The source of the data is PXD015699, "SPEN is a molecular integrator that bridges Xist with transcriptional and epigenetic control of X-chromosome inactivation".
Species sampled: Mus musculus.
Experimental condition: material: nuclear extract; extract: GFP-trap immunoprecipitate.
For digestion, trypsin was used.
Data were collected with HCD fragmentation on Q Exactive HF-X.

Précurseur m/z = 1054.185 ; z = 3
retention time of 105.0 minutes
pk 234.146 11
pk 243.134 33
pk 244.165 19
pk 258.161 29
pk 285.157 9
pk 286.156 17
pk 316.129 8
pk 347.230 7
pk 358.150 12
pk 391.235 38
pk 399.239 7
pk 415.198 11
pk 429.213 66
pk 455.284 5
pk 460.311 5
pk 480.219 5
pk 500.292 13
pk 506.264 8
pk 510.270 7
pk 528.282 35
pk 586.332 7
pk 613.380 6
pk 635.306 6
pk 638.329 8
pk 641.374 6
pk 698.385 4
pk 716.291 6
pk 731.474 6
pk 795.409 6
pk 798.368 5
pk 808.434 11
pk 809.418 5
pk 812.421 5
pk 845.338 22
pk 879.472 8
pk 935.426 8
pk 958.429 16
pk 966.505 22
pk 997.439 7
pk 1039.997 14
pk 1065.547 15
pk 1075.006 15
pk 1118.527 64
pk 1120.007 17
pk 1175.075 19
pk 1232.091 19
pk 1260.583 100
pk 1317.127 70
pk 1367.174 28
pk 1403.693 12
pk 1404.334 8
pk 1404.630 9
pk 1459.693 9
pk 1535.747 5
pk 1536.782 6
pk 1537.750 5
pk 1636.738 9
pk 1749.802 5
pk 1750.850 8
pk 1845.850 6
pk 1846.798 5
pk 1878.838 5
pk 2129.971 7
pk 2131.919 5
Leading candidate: LEWVLGNISAAQELCEEALRHYEDFPK [firm, 99%]
Mods: none | Elemental formula: C142H214N36O44S | Calculated mass: 3159.5335 Da | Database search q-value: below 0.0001 | Taxon: Mus musculus
Interpreted peaks:
  1260.583 y_22 2+
  1317.127 y_23 2+
  429.213 b_3
  1118.527 y_19 2+
  391.235 y_3
  528.282 b_4
  243.134 b_2
  258.161 internal WV-CO
  1175.075 y_20 2+
  1232.091 y_21 2+
  244.165 y_2
  286.156 internal WV
  1075.006 y_18 2+
  415.198 internal EWV
  1636.738 y_13
  285.157 internal LGN
  1459.693 y_25 2+
  316.129 internal EW
  506.264 y_4
  935.426 y_7
  638.329 y_10 2+
  510.270 b_4-H2O
  399.239 internal WVL
  795.409 b_7-NH3
  641.374 b_5
  635.306 y_5
  812.421 b_7
  798.368 y_6
  1749.802 y_14
  1878.838 y_15
  698.385 b_6